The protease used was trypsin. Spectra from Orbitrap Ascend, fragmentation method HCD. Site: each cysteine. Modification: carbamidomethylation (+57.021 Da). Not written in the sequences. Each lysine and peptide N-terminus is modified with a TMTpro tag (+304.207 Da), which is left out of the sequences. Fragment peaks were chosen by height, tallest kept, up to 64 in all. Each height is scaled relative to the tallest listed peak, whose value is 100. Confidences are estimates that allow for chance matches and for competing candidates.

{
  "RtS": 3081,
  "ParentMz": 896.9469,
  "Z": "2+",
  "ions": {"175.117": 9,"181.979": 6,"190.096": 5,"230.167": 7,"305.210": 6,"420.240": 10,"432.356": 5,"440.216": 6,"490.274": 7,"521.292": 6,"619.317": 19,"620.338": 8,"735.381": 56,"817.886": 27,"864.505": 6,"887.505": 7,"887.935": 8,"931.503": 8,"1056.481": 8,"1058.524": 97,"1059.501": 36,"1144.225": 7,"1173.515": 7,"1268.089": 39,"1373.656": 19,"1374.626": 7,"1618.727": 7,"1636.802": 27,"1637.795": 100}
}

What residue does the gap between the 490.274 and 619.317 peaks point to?
A difference of 129.043 is observed; it matches glutamate (E), residue mass 129.043.

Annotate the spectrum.
175.12 [y1], 490.27 [y4], 619.32 [y5], 1058.52 [y9], 1373.66 [y12], 420.24 [b1], 521.29 [b2], 735.38 [b4], 931.50 [b6], 887.94 [prec-18^2], 305.21 [cleaved tag]

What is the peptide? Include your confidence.
#1 DTVDPVQDEMLAR	near certain